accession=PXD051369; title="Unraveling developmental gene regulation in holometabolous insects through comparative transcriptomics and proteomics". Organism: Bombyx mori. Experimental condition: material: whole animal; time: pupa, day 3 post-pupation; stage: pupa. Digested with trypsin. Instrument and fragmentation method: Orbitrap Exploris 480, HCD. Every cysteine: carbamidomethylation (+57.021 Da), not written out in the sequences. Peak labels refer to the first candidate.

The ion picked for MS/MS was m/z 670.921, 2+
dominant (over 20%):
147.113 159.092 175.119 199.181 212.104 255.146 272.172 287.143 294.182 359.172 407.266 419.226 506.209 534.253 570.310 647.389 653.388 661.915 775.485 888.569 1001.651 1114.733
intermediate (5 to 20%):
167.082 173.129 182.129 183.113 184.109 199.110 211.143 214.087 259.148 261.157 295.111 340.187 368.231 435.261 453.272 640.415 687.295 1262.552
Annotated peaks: 175.119 = y1; 647.389 = y5; 775.485 = y6; 888.569 = y7; 1001.651 = y8; 1114.733 = y9; 340.187 = b3; 453.272 = b4; 435.261 = b4-18; 199.110 = a2; 661.915 = parent-18^2+
Best hit: EPLIIKPVYLR
ID confidence: 99%
Cleavages seen: 6 of 10; Protein match: Uncharacterized protein (A0A8R1WMT9); Protein's organism: Bombyx mori; Neutral mass: 1339.827 Da; Order taken from the database: E1-P2, P7-L10